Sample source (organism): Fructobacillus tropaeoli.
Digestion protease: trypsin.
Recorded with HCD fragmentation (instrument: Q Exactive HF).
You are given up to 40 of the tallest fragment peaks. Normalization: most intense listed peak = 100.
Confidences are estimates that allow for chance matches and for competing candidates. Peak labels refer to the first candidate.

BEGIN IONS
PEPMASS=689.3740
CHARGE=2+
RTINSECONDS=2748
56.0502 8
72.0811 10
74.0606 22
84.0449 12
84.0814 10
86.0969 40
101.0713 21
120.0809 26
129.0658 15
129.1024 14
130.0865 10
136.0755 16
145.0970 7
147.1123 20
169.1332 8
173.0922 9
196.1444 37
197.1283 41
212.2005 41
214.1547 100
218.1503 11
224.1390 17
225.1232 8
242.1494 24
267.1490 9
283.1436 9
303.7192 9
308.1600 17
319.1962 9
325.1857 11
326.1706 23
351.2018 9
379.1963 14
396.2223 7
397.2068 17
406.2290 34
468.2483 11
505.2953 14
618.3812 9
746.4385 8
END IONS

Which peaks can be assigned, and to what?
* 147.1123 = y1 +K
* 218.1503 = y2 +A
* 319.1962 = y3 +T
* 406.2290 = y4 +S
* 505.2953 = y5 +V
* 618.3812 = y6 +L
* 746.4385 = y7 +Q
* 242.1494 = b2 +QI
* 129.1024 = y1-H2O
* 130.0865 = y1-NH3
* 224.1390 = b2-H2O
* 225.1232 = b2-NH3
* 325.1857 = b3-H2O
* 326.1706 = b3-NH3
* 396.2223 = b4-H2O
* 397.2068 = b4-NH3
* 468.2483 = b5-NH3
* 101.0713 = a1
* 214.1547 = a2
* 145.0970 = internal TA-CO
* 173.0922 = internal TA
* 72.0811 = immonium V
* 74.0606 = immonium T
* 84.0449 = immonium Q-NH3
* 84.0814 = immonium K-NH3
* 86.0969 = immonium L/I

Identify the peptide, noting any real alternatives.
QITAAM[+15.9949]QLVSTAK
Estimated confidence: 0.99

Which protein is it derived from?
ATP synthase gamma chain (atpG, A0ABM9MW43), residues 19 to 31.

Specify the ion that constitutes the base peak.
The peak at m/z 214.1547 is assigned to a2, which represents the first 2 residues (QI), charge 1+, minus CO.

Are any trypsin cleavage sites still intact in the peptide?
None.